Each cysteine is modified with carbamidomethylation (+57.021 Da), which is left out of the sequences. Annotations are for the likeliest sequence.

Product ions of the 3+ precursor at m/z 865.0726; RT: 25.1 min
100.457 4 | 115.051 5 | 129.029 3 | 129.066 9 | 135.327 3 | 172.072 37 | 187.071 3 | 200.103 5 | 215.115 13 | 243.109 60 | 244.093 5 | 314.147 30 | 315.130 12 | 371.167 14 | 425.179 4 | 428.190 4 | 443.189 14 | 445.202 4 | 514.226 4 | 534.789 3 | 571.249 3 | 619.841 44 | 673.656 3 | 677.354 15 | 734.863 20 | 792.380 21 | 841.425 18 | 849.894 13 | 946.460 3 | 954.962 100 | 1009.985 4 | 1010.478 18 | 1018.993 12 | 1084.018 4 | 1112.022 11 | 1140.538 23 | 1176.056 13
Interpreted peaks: 954.962 y21(2+), 243.109 b3, 619.841 y15(2+), 172.072 b2, 314.147 b4, 1140.538 y25(2+), 792.380 y18(2+), 734.863 y17(2+), 841.425 y11, 1010.478 y22-NH3(2+), 677.354 y16(2+), 371.167 b5, 849.894 y19(2+), 1176.056 y26(2+), 215.115 a3, 1018.993 y22(2+), 315.130 int(GEQ), 1112.022 y24(2+), 129.066 int(GA), 244.093 int(GGE), 200.103 int(GAA), 115.051 b1, 1009.985 y22-H2O(2+), 428.190 b6, 187.071 int(GE), 534.789 y13(2+)
Putative peptide: [Carbamyl]-AGAAGGEQPLDDDDGLARPGGGAAAAGGR
Match probability: 90%
Modifications: carbamylation on the N-terminus
Matched intensity: 91%
Cleavages seen: 15 of 28
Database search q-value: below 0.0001
From protein: Growth arrest-specific protein 1 (Gas1, Q01721)
Protein positions: 271-299
Organism: Mus musculus
Precursor neutral mass: 2592.196 Da
Order not fixed by the main ion series: P9-L10, G15-L16, A17-R18, P19-R29

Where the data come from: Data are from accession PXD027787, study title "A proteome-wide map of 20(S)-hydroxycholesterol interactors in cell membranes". The biological source of the sample is Mus musculus. Sample conditions: strain: NIH3T3; material: cell lysate; extract: biotinylated 20(S)-hydroxycholesterol probe pulldown. The proteins were cleaved with trypsin. The data were collected using HCD fragmentation.